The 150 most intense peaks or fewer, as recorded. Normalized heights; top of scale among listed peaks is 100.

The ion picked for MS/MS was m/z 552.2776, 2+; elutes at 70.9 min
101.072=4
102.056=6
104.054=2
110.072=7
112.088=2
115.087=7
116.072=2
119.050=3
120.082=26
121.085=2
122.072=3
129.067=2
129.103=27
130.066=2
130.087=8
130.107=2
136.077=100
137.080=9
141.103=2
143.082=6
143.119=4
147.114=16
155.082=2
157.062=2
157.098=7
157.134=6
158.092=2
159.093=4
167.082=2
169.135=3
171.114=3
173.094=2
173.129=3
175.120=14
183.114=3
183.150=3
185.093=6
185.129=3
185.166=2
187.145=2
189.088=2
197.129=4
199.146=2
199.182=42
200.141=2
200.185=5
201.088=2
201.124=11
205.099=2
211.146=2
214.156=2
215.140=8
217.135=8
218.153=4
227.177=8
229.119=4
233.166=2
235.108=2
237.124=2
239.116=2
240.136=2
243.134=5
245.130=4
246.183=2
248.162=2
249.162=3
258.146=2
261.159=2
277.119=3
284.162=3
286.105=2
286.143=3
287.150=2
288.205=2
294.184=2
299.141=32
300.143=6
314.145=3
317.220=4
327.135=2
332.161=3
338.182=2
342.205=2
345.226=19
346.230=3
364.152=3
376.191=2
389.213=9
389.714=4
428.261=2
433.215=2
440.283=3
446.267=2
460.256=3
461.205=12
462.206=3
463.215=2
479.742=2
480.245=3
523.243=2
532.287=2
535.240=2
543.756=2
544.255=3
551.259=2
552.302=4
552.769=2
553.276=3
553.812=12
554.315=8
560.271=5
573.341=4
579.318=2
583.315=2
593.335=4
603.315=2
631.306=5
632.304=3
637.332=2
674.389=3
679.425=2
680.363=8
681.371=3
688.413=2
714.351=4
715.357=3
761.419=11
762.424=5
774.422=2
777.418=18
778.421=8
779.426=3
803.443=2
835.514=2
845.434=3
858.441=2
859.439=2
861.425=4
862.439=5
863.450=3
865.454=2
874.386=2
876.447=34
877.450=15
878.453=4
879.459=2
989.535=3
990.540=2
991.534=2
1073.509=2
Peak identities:
- y1 +K, 147.114
- y2 +A, 218.153
- y3 +V, 317.220
- y4 +E, 446.267
- y5 +F, 593.335
- y6 +S, 680.363
- y7 +P, 777.418
- y7++, 389.213
- b2 +YY, 327.135
- y1-H2O, 129.103
- y1-NH3, 130.087
- y2-H2O, 200.141
- y2-NH3, 201.124
- a2, 299.141
- precursor-NH3++, 543.756
- int(PSF), 332.161
- int(SFE), 364.152
- int(FEV), 376.191
- int(PSFE), 461.205
- int(PSFEV), 560.271
- immonium E, 102.056
- immonium F, 120.082
- immonium Y, 136.077
- immonium F isotope, 121.085
- y1-H2O isotope, 130.107
- immonium Y isotope, 137.080
- a2 isotope, 300.143
- y7++ isotope, 389.714
- int(PSFE) isotope, 462.206
- y6 isotope, 681.371
- y7 isotope, 778.421
- y7 2nd isotope, 779.426
Top candidate: YYPSFEVAK
Confidence: secure, 99%
Mass error: +6.5 ppm
Share of listed intensity explained: 42%
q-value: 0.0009
Taxon: Candida albicans
Precursor neutral mass: 1102.541 Da

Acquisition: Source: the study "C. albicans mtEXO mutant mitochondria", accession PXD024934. Source species: Candida albicans. Experimental condition: material: isolated mitochondria; extract: FASP trypsin digest. The peptides result from digestion with trypsin. MS2 spectra: HCD, acquired on LTQ Orbitrap Elite.